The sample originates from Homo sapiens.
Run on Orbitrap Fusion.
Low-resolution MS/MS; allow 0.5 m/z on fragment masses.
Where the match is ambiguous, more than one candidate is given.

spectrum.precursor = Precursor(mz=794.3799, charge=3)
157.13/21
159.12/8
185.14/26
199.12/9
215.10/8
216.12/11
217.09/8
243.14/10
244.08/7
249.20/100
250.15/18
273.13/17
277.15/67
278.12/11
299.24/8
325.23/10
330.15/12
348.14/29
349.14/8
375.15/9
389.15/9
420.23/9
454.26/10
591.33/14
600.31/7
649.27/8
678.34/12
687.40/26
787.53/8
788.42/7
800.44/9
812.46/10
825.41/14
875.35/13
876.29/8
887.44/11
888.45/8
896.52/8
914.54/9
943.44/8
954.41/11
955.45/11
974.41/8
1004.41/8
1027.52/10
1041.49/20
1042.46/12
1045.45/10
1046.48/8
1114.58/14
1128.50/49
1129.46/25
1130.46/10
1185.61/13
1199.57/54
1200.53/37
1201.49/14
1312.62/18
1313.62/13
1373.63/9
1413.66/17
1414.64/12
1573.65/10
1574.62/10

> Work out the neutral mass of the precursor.
Taking the proton mass 1.00728 off the m/z and then multiplying by 3 gives 2380.118 Da.

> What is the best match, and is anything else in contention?
YLALESMC(cam)TLASSEFSHEAVK(+8) (prob. 99%)

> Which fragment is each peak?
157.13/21 none
159.12/8 none
185.14/26 none
199.12/9 none
215.10/8 none
216.12/11 none
217.09/8 none
243.14/10 none
244.08/7 none
249.20/100 a2
250.15/18 none
273.13/17 none
277.15/67 b2
278.12/11 none
299.24/8 none
325.23/10 y3
330.15/12 b3-H2O
348.14/29 b3
349.14/8 none
375.15/9 none
389.15/9 none
420.23/9 none
454.26/10 y4
591.33/14 y5
600.31/7 y11++
649.27/8 a6
678.34/12 y6
687.40/26 none
787.53/8 y14++
788.42/7 none
800.44/9 none
812.46/10 none
825.41/14 y7
875.35/13 none
876.29/8 none
887.44/11 none
888.45/8 none
896.52/8 y16++
914.54/9 none
943.44/8 none
954.41/11 y8
955.45/11 b17-H2O++
974.41/8 none
1004.41/8 none
1027.52/10 none
1041.49/20 y9
1042.46/12 y9 13C
1045.45/10 none
1046.48/8 none
1114.58/14 none
1128.50/49 y10
1129.46/25 y10 13C
1130.46/10 none
1185.61/13 none
1199.57/54 y11
1200.53/37 y11 13C
1201.49/14 none
1312.62/18 y12
1313.62/13 y12 13C
1373.63/9 none
1413.66/17 y13
1414.64/12 y13 13C
1573.65/10 y14
1574.62/10 y14 13C

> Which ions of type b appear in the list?
b2 and b3.